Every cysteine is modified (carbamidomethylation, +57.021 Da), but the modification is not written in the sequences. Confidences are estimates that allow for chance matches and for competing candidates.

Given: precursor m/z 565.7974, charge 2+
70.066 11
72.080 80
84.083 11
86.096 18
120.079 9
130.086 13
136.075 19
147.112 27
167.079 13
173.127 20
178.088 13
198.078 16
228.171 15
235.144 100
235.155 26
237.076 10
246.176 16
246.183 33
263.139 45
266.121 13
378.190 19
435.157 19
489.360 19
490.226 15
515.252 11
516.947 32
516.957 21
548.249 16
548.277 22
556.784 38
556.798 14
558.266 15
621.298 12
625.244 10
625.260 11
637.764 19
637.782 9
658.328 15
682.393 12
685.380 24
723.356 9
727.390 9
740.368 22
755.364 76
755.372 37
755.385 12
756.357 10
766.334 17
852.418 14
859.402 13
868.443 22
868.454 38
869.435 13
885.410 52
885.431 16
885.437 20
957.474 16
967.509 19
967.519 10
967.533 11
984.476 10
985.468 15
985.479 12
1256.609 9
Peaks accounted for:
70.066  immonium P
72.080  immonium V
86.096  immonium L/I
120.079  immonium F
130.086  y1-NH3
136.075  immonium Y
147.112  y1
228.171  y2-H2O
235.144  a2
246.183  y2
263.139  b2
378.190  y6 2+
556.798  precursor-H2O 2+
658.328  y5
755.372  y6
868.454  y7
885.410  b7
967.519  y8
984.476  b8
985.479  b8 M+1
Possible identities:
1. YVLPNFEVK, carrying a sodium ion in place of a proton (+21.982 Da) at an undetermined site [0.90]

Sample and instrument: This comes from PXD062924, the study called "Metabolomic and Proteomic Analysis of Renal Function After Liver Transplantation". Sample from Homo sapiens. Cleavage enzyme: trypsin. Fragmentation | CID.